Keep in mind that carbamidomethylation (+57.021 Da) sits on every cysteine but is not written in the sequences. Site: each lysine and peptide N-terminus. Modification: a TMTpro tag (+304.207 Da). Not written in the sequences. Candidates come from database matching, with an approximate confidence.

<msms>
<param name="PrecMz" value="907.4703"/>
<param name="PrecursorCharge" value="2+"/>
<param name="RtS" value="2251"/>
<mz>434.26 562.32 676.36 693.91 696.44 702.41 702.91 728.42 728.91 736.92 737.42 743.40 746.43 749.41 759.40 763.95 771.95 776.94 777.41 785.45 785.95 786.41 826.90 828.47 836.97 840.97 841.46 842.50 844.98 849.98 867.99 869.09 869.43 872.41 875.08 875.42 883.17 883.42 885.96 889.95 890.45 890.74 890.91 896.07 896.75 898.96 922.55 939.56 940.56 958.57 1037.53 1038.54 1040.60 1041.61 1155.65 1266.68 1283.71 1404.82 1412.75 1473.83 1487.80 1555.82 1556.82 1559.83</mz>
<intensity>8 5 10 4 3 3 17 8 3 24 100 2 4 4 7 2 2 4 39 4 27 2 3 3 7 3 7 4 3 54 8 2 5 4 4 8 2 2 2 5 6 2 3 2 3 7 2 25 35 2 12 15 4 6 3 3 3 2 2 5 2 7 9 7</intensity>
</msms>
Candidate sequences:
#1 EQNTPPKS(ph)PQ, probability 0.99
Molecular formula: C63[13C]14H127N16[15N]4O27P
Calculated mass: 1812.9268 Da
Explained intensity: 29%
Backbone bonds with an ion: 5 of 9
Source protein: La-related protein 4B (Larp4b, Q6A0A2)
Residues: 732-741
Organism: Mus musculus
Neutral mass: 1812.926 Da
Assignments: {"b4+": 777.41, "y6-H3PO4+": 939.56, "b8-H3PO4++": 736.92, "y6+ 13C": 1038.54, "y6+": 1037.53, "b3+": 676.36, "b1+": 434.26, "b4-H2O+": 759.40, "prec-NH3++": 898.96, "b2+": 562.32, "y7-H3PO4+": 1040.60, "b9-H3PO4++": 785.45, "y5-H3PO4+": 842.50, "a4+": 749.41, "b7++": 702.41}

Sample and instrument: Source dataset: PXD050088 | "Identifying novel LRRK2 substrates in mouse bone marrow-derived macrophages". The sample originates from Mus musculus. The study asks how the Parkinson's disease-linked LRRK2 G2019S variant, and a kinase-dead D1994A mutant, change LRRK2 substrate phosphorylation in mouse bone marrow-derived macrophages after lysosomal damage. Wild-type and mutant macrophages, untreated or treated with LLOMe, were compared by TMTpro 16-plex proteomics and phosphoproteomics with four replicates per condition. Sample details: material: bone marrow-derived macrophages. Digestion was done with trypsin. MS2 spectra: CID, acquired on Orbitrap Eclipse.